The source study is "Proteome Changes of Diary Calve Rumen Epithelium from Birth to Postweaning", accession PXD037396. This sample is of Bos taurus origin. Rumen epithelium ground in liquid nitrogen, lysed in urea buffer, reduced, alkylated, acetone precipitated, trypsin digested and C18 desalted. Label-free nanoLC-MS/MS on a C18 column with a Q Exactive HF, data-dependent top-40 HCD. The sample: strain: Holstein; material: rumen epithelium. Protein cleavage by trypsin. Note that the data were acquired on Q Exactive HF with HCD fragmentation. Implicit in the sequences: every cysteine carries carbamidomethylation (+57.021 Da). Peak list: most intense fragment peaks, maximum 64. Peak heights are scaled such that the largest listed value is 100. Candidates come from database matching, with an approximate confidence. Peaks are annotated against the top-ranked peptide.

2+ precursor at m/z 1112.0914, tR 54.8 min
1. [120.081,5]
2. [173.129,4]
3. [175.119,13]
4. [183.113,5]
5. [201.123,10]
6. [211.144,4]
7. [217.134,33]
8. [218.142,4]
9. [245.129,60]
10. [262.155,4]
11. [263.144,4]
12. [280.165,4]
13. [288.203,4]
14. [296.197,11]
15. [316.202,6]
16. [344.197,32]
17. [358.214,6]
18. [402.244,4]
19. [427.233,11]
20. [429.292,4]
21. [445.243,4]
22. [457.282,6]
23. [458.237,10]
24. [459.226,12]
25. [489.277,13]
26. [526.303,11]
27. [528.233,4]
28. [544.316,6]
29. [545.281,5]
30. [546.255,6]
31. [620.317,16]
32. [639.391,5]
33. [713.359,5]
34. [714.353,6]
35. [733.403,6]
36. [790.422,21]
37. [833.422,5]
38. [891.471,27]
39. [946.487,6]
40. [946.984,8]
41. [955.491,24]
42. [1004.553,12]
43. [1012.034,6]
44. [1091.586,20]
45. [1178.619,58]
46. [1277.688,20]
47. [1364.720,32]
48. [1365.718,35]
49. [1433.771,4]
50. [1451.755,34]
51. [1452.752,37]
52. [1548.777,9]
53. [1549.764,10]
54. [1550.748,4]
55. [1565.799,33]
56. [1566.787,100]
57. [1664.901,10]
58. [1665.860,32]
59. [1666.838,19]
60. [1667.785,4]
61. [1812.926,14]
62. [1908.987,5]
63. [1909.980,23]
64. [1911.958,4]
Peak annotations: 175.119 = y1, 288.203 = y2, 402.244 = y3, 489.277 = y4, 620.317 = y5, 733.403 = y6, 790.422 = y7, 891.471 = y8, 1004.553 = y9, 1091.586 = y10, 1178.619 = y11, 1277.688 = y12, 1364.720 = y13, 1451.755 = y14, 1566.787 = y15, 1665.860 = y16, 833.422 = y16 2+, 1812.926 = y17, 1909.980 = y18, 955.491 = y18 2+, 1012.034 = y19 2+, 201.123 = b2, 946.487 = b9, 1433.771 = b14, 1548.777 = y15-H2O, 1549.764 = y15-NH3, 946.984 = y18-NH3 2+, 183.113 = b2-H2O, 296.197 = b3-H2O, 639.391 = b6-H2O, 173.129 = a2, 211.144 = int(LP), 217.134 = int(PF-CO), 245.129 = int(PF), 344.197 = int(PFV), 358.214 = int(LPF), 445.243 = int(SLPF), 457.282 = int(LPFV), 459.226 = int(PFVN[Deamidated]), 546.255 = int(PFVN[Deamidated]S), 120.081 = Imm-F, 1365.718 = y13 M+1, 1452.752 = y14 M+1
Candidate: ISLPFVN[Deamidated]SSVSSLTGLMSNIR
Match probability: 98%
Other candidates: nothing close
Modified residues: deamidation on N7
Elemental formula: C97H163N25O32S
Mass error: +3.0 ppm
Explained intensity: 83%
Bond coverage: 19 of 20
Source protein: BPI fold containing family A, member 2C (BSP30C, Q0PH99)
Protein's organism: Bos taurus